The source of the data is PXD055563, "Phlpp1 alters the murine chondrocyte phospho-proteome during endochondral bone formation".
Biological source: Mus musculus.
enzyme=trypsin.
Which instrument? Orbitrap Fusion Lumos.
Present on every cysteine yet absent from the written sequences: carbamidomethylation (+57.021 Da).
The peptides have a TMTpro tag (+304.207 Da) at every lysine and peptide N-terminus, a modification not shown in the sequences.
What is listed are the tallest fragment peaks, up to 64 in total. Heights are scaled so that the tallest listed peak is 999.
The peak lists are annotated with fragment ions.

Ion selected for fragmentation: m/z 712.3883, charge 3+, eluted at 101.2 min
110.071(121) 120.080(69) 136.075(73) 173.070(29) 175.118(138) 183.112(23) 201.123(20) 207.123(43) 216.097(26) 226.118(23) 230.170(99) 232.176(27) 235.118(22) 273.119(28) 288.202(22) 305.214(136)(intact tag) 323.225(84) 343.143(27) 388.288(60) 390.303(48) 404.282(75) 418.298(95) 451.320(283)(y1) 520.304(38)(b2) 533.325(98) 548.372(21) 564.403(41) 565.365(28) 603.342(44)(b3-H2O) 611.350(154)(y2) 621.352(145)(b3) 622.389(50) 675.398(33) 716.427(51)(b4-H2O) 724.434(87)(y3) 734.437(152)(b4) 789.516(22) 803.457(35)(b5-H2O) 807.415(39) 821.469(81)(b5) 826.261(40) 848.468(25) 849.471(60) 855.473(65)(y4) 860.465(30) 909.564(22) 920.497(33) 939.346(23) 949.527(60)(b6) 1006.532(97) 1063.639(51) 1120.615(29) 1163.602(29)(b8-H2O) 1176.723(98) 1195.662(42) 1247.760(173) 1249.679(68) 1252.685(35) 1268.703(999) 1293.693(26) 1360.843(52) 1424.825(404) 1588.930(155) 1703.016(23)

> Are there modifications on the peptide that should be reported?
The answer is no.

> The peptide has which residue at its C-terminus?
Lysine, written K.

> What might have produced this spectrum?
SQTLSQMTVMLCK
Reliability: high, 99%